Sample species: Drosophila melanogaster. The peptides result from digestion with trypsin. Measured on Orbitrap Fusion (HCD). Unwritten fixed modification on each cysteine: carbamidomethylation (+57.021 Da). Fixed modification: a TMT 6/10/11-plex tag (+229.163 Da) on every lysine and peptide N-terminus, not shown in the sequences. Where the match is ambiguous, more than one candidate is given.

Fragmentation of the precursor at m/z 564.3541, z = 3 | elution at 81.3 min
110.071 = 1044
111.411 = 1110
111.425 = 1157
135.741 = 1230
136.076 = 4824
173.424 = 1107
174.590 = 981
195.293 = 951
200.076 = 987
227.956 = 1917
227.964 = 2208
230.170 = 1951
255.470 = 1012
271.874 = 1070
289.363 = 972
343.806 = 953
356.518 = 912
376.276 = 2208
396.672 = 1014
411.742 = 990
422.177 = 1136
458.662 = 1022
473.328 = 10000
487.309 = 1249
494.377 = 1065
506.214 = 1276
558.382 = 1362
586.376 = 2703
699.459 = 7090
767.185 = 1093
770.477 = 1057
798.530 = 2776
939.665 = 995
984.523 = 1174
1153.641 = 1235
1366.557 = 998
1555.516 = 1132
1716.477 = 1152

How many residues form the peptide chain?
Number of residues: 12.

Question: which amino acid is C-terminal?
It is lysine (K).

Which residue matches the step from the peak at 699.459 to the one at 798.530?
The difference is 99.071, which corresponds to valine (V), residue mass 99.068.

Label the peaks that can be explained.
m/z 376.276: y1
m/z 473.328: y2
m/z 487.309: b3
m/z 586.376: b4
m/z 699.459: b5
m/z 798.530: b6
m/z 558.382: a4
m/z 136.076: Y immonium
m/z 230.170: intact tag

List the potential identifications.
GLSVLVYGSIPK [99%]